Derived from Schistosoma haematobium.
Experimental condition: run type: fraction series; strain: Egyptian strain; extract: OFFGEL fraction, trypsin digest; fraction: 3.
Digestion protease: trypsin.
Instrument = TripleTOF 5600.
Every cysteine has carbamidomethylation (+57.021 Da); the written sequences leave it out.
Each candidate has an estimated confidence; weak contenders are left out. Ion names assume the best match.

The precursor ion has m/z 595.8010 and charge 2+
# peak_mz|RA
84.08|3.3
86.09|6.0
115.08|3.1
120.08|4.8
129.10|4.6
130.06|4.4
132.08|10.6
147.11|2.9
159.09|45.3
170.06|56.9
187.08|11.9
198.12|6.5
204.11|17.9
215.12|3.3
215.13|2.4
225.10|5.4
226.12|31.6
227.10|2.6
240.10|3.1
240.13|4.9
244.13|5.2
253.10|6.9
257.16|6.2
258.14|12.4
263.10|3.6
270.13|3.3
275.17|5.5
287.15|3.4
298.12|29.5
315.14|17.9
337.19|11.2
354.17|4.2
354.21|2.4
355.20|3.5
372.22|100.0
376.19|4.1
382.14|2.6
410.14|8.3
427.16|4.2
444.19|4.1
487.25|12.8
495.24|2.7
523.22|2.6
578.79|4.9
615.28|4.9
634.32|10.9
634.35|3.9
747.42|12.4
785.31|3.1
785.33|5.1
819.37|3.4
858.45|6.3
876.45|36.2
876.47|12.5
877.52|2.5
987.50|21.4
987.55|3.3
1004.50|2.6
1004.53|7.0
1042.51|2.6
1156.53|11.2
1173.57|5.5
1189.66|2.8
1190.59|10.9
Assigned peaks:
275.17  y2
372.22  y3
487.25  y4
244.13  y4++
634.32  y5
747.42  y6
876.45  y7
1004.50  y8
315.14  b2
444.19  b3
819.37  b6
257.16  y2-H2O
258.14  y2-NH3
354.21  y3-H2O
355.20  y3-NH3
298.12  b2-NH3
427.16  b3-NH3
287.15  a2
1190.59  p
376.19  LFD internal
Peptide call: WQELFDPQK (firm)
Chemical formula: C56H79N13O16 | Precursor mass error: +9.0 ppm | Cleavages seen: 7 of 8